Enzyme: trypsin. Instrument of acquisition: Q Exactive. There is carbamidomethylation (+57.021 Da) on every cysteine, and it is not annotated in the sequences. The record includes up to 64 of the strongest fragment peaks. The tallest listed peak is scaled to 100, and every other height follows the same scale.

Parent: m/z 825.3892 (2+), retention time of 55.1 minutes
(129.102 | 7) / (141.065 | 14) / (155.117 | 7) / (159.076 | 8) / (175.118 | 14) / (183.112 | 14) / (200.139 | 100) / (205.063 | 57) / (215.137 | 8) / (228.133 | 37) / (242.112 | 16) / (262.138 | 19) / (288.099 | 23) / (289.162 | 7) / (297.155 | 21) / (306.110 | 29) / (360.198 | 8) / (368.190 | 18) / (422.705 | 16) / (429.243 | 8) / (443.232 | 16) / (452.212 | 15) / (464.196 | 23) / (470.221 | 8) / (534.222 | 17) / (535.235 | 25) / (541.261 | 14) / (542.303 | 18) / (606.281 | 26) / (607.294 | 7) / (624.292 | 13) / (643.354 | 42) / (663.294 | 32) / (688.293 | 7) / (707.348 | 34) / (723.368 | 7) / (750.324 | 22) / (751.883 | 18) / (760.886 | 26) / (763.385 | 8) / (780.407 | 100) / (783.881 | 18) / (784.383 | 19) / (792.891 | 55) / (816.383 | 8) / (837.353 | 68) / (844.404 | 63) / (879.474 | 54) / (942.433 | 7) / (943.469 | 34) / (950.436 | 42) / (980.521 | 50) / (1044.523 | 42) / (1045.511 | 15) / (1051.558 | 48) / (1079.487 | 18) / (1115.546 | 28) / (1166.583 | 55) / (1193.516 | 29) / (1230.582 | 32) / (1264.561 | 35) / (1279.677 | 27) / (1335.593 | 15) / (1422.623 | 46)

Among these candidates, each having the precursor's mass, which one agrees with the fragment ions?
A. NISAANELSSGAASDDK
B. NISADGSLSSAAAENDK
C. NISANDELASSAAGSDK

Candidate A.

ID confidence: 0.90
Peaks accounted for:
  200.139 a2
  837.353 y9
  1422.623 y15
  950.436 y10
  228.133 b2
  1264.561 y13
  663.294 y7
  1193.516 y12
  1115.546 b12
  606.281 y6
  535.235 y5
  464.196 y4
  750.324 y8
  297.155 b3-18
  262.138 y2
  1079.487 y11
  368.190 b4-18
  1335.593 y14
  816.383 precursor-18^2
  129.102 y1-18